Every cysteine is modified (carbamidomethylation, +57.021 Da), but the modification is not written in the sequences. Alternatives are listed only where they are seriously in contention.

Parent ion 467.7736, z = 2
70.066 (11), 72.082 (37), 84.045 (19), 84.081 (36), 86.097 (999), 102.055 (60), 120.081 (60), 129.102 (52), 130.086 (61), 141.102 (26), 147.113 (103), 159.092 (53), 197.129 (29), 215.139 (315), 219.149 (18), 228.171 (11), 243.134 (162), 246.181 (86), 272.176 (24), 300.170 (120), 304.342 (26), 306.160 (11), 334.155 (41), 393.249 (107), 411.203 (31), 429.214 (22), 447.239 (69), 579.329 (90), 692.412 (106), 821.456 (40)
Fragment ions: 147.113 y1 +K, 246.181 y2 +V, 393.249 y3 +F, 579.329 y4 +W, 692.412 y5 +I, 821.456 y6 +E, 243.134 b2 +LE, 129.102 y1-H2O, 130.086 y1-NH3, 228.171 y2-H2O, 215.139 a2, 272.176 int(IW-CO), 300.170 int(IW), 306.160 int(WF-CO), 334.155 int(WF), 411.203 int(EIW-H2O), 429.214 int(EIW), 447.239 int(IWF), 72.082 Imm-V, 84.045 Imm-E-H2O, 84.081 Imm-K-NH3, 86.097 Imm-L/I, 102.055 Imm-E, 120.081 Imm-F, 159.092 Imm-W
Matches: {"LEIWFVK": "99%"}
Modifications: none | Molecular formula: C48H71N9O10 | Precursor mass error: +0.3 ppm | Backbone bonds with an ion: 6 of 6 | Precursor neutral mass: 933.533 Da

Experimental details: The peptides come from proteins digested with trypsin. Instrument | Q Exactive.